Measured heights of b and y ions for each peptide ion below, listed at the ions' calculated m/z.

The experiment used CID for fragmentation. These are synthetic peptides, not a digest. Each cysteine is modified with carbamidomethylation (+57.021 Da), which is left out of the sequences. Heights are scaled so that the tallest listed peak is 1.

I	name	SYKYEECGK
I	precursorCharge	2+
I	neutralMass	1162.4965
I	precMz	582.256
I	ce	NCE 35
#m/z (Th)  Relative  label
204.134  0.01  y2
247.107  0.01  y4(2+)
251.103  0.03  b2
336.155  0.01  b5(2+)
364.165  0.14  y3
379.198  0.04  b3
393.160  0.01  y6(2+)
400.677  0.01  b6(2+)
457.208  0.77  y7(2+)
480.692  0.01  b7(2+)
493.208  0.11  y4
509.203  0.01  b8(2+)
538.740  0.09  y8(2+)
542.261  0.16  b4
622.250  0.26  y5
671.304  0.07  b5
785.313  1.00  y6
800.346  0.09  b6
913.408  0.26  y7
960.377  0.02  b7
1017.398  0.04  b8
1076.472  0.01  y8
//

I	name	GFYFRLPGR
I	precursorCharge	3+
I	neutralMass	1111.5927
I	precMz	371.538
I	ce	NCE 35
#m/z (Th)  Relative  label
165.100  0.06  y3(2+)
175.119  0.12  y1
205.097  1.00  b2
221.642  0.01  y4(2+)
232.140  0.04  y2
299.693  0.14  y5(2+)
329.193  0.46  y3
336.169  0.14  b5(2+)
368.160  0.01  b3
392.711  0.49  b6(2+)
441.237  0.03  b7(2+)
442.277  0.58  y4
515.229  0.22  b4
528.293  0.18  y8(2+)
598.378  0.01  y5
671.330  0.02  b5
784.414  0.02  b6
//

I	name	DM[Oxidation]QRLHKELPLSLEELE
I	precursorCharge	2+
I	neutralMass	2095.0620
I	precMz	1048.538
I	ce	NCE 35
#m/z (Th)  Relative  label
390.187  0.01  y3
391.128  0.02  b3
519.230  0.02  y4
547.229  0.05  b4
584.301  0.02  b9(2+)
632.314  0.05  y5
650.356  0.01  y11(2+)
660.313  0.07  b5
689.369  0.04  b11(2+)
719.346  0.04  y6
732.885  0.04  b12(2+)
775.427  0.04  y13(2+)
789.427  0.17  b13(2+)
797.372  0.26  b6
832.430  0.01  y7
853.948  0.33  b14(2+)
917.507  0.18  y15(2+)
918.470  0.58  b15(2+)
925.467  0.24  b7
929.483  0.68  y8
975.012  1.00  b16(2+)
991.025  0.69  y16(2+)
1054.510  0.07  b8
//

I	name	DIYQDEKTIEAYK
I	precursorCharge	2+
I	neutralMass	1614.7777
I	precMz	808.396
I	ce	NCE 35
#m/z (Th)  Relative  label
229.118  0.01  b2
310.176  0.12  y2
381.213  0.19  y3
392.182  0.07  b3
491.266  0.03  y8(2+)
497.230  0.02  b8(2+)
510.256  0.18  y4
520.240  0.03  b4
612.809  0.12  y10(2+)
618.293  0.05  b10(2+)
623.340  0.10  y5
635.267  0.09  b5
653.812  0.03  b11(2+)
694.341  1.00  y11(2+)
724.388  0.32  y6
735.343  0.03  b12(2+)
750.883  0.42  y12(2+)
764.310  0.28  b6
852.483  0.25  y7
892.405  0.03  b7
981.525  0.31  y8
993.452  0.07  b8
1096.552  0.50  y9
1106.536  0.07  b9
1224.611  0.16  y10
1235.579  0.14  b10
1306.616  0.12  b11
1387.674  0.15  y11
1469.679  0.08  b12
//

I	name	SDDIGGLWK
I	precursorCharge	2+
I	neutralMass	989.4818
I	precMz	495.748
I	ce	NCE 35
#m/z (Th)  Relative  label
147.113  0.02  y1
203.066  0.18  b2
252.152  0.01  y4(2+)
280.663  0.01  y5(2+)
318.093  0.34  b3
333.192  0.12  y2
337.205  0.01  y6(2+)
394.719  0.01  y7(2+)
431.177  0.25  b4
446.276  0.02  y3
452.232  0.01  y8(2+)
488.199  0.06  b5
503.298  0.10  y4
545.220  0.01  b6
560.319  1.00  y5
658.304  0.06  b7
673.403  0.21  y6
788.430  0.59  y7
844.384  0.08  b8
903.457  0.02  y8
//

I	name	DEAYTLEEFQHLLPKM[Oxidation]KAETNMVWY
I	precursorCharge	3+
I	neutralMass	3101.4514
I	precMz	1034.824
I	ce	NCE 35
#m/z (Th)  Relative  label
316.114  0.05  b3
368.160  0.09  y2
467.229  0.01  y3
479.177  0.05  b4
571.271  0.01  y9(2+)
580.225  0.05  b5
598.269  0.01  y4
682.294  0.23  b11(2+)
693.309  0.04  b6
712.312  0.01  y5
738.836  0.10  b12(2+)
757.363  0.18  y12(2+)
795.378  0.11  b13(2+)
813.360  0.02  y6
813.905  0.10  y13(2+)
822.352  0.04  b7
843.904  0.01  b14(2+)
870.447  0.06  y14(2+)
938.976  0.10  y15(2+)
942.403  0.02  y7
951.394  0.05  b8
981.469  0.05  b16(2+)
1003.005  0.07  y16(2+)
1045.517  0.01  b17(2+)
1076.540  0.10  y17(2+)
1098.463  0.03  b9
1141.061  0.07  y18(2+)
1141.535  0.12  y9
1145.557  0.01  b19(2+)
1205.582  0.29  y19(2+)
1226.521  0.02  b10
1262.124  0.27  y20(2+)
1288.570  0.04  y10
1312.648  0.48  y21(2+)
1318.622  0.17  b22(2+)
1363.580  0.06  b11
1368.156  1.00  b23(2+)
1394.180  0.18  y22(2+)
1416.665  0.01  y11
1461.196  0.03  b24(2+)
1476.664  0.13  b12
1513.718  0.10  y12
1589.748  0.26  b13
1626.802  0.01  y13
1686.801  0.01  b14
1739.886  0.01  y14
1814.896  0.01  b15
//

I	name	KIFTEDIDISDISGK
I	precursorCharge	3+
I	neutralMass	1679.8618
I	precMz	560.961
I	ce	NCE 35
#m/z (Th)  Relative  label
195.131  0.01  b3(2+)
204.134  0.03  y2
242.186  0.02  b2
260.142  0.02  y5(2+)
291.166  0.06  y3
310.176  0.01  b5(2+)
360.200  0.19  y7(2+)
367.690  0.02  b6(2+)
389.255  0.05  b3
404.250  0.04  y4
417.714  0.17  y8(2+)
424.232  0.09  b7(2+)
474.256  0.07  y9(2+)
481.745  0.28  b8(2+)
519.277  0.28  y5
531.769  0.06  y10(2+)
538.287  0.69  b9(2+)
581.803  0.18  b10(2+)
596.291  0.02  y11(2+)
606.309  1.00  y6
619.345  0.07  b5
639.317  0.10  b11(2+)
646.814  0.04  y12(2+)
695.859  0.09  b12(2+)
719.393  0.30  y7
720.349  0.11  y13(2+)
734.372  0.30  b6
739.375  0.17  b13(2+)
767.885  0.24  b14(2+)
776.891  0.09  y14(2+)
834.420  0.29  y8
847.456  0.16  b7
947.504  0.06  y9
962.483  0.30  b8
1062.531  0.01  y10
1075.567  0.01  b9
1162.599  0.01  b10
1277.626  0.01  b11
1390.710  0.01  b12
//

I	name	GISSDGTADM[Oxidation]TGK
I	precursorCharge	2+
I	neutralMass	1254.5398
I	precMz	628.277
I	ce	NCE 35
#m/z (Th)  Relative  label
204.134  0.03  y2
258.145  0.07  b3
305.182  0.07  y3
319.644  0.01  y6(2+)
345.177  0.02  b4
370.168  0.01  y7(2+)
398.679  0.01  y8(2+)
452.217  0.09  y4
456.192  0.03  y9(2+)
460.204  0.20  b5
499.708  0.05  y10(2+)
517.225  0.03  b6
543.224  1.00  y11(2+)
567.244  0.25  y5
618.273  0.05  b7
638.281  0.23  y6
689.310  0.06  b8
739.329  0.14  y7
796.351  0.57  y8
804.337  0.05  b9
911.378  0.22  y9
951.372  0.04  b10
998.410  0.23  y10
1052.420  0.05  b11
1085.442  0.32  y11
1109.442  0.02  b12
//